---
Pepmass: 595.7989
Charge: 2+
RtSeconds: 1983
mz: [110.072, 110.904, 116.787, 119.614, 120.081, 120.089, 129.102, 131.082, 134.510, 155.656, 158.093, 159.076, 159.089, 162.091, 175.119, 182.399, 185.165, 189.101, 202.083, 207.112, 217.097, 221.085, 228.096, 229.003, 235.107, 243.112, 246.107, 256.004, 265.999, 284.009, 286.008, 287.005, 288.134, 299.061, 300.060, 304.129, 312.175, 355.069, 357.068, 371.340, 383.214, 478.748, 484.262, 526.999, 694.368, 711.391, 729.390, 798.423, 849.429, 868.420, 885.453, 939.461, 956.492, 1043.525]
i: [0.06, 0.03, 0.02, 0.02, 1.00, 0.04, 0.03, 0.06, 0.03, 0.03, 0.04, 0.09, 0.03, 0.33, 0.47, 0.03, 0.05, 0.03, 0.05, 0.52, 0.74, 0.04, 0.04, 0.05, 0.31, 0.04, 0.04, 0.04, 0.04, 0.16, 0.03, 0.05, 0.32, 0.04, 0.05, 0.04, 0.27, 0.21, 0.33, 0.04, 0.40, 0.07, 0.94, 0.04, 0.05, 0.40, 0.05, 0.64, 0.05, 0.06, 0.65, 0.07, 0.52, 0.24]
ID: FSASSNLTAHR
Posterior probability: 0.99
Formula: C50H79N17O17
Precursor error: -0.6 ppm
Bonds covered: 9 of 10
Protein match: Zinc finger protein 317 (ZNF317, Q96PQ6)
Protein positions: 455-465
Observed mass: 1189.583 Da
Assignments: 120.08 -> immonium F | 484.26 -> y4 | 217.10 -> b2-18 | 885.45 -> y8 | 798.42 -> y7 | 956.49 -> y9 | 207.11 -> a2 | 175.12 -> y1 | 711.39 -> y6 | 383.21 -> y3 | 288.13 -> b3-18 | 235.11 -> b2 | 312.18 -> y2 | 1043.53 -> y10 | 159.08 -> internal-SA | 478.75 -> y9^2 | 939.46 -> y9-17 | 131.08 -> internal-SA-28 | 110.07 -> immonium H | 868.42 -> y8-17 | 694.37 -> y6-17 | 202.08 -> internal-SN | 246.11 -> internal-SAS | 228.10 -> internal-SAS-18 | 158.09 -> y1-17

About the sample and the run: The biological source of the sample is Homo sapiens. Which fragmentation method? HCD.